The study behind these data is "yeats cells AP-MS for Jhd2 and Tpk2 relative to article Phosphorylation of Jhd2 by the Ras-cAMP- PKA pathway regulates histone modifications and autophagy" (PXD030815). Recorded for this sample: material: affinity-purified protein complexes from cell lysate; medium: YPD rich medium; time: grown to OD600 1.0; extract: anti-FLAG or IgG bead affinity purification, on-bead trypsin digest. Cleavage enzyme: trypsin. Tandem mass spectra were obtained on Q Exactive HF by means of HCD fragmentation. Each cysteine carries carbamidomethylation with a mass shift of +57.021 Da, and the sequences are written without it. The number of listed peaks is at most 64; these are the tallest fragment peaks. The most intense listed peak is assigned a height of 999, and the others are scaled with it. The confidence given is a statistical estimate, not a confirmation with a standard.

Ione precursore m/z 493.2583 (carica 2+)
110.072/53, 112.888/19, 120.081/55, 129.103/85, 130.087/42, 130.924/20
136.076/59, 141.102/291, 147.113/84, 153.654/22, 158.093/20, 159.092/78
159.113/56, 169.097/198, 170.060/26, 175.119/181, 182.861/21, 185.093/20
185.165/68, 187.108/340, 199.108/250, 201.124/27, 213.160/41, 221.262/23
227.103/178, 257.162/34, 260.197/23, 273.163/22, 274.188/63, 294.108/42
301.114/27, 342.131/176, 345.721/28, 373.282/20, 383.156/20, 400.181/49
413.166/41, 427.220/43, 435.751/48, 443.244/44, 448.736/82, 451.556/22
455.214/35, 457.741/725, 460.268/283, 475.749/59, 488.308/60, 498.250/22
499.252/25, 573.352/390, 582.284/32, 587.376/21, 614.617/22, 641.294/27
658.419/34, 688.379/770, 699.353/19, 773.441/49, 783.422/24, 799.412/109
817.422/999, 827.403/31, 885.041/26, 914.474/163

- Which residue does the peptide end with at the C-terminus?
  Arginine, i.e. R.

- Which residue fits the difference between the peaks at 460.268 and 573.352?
  Gap 113.084: leucine or isoleucine (L/I), residue mass 113.084.

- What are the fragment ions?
  a(2) 141.102
y(1)-NH3 158.093
immonium W 159.092
b(2) 169.097
y(1) 175.119
internal-PE-CO 199.108
internal-PE 227.103
y(2)-NH3 257.162
y(2) 274.188
internal-PED 342.131
b(4) 413.166
y(3)-NH3 443.244
y(7)-H2O++ 448.736
internal-PEDI 455.214
y(7)++ 457.741
y(3) 460.268
y(4) 573.352
internal-PEDIW 641.294
y(5) 688.379
y(6)-H2O 799.412
y(6) 817.422
y(7) 914.474

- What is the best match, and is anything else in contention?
  #1 APEDIWVR, probability 99%

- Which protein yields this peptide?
  Large ribosomal subunit protein uL10 (RPP0, P05317), residues 115 to 122.